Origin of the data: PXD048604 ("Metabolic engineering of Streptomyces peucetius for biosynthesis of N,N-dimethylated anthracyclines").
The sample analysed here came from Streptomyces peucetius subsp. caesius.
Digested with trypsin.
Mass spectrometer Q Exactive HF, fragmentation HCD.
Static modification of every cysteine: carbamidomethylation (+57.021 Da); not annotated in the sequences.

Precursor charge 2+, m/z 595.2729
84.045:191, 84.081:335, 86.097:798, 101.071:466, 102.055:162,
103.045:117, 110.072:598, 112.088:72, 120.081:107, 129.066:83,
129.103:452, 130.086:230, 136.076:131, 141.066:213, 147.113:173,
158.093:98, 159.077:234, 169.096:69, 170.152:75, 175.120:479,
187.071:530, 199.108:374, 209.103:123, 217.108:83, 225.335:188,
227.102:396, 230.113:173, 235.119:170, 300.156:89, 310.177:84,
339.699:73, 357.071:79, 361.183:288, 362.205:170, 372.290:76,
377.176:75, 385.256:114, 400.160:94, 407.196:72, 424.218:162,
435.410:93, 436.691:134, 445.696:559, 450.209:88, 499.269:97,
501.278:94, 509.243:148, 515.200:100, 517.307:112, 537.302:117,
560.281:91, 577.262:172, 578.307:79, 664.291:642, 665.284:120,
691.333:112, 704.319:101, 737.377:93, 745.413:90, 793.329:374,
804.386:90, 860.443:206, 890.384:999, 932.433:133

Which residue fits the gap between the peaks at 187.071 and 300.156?
Peak-to-peak difference 113.085; matches leucine or isoleucine (L/I), residue mass 113.084.

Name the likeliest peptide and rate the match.
  GELPESTDADR | 99%

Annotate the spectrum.
Imm-E-H2O (84.045), Imm-L/I (86.097), Imm-E (102.055), Imm-R-NH3 (112.088), y1-NH3 (158.093), a2 (159.077), y1 (175.120), b2 (187.071), PE-CO internal (199.108), PE internal (227.102), b3 (300.156), y3 (361.183), y8-H2O^2+ (436.691), y8^2+ (445.696), y5 (577.262), y6 (664.291), y7 (793.329), y8 (890.384)

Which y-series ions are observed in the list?
y1, y3, y5, y6, y7 and y8.

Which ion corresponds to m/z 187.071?
mz=187.071; ion=b2; description=the first 2 residues (GE), charge 1+

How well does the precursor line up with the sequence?
Error +4.5 ppm vs. calculated m/z 595.2702.

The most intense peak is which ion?
The peak at m/z 890.384 is the ion y8, which here means the last 8 residues (PESTDADR), charge 1+.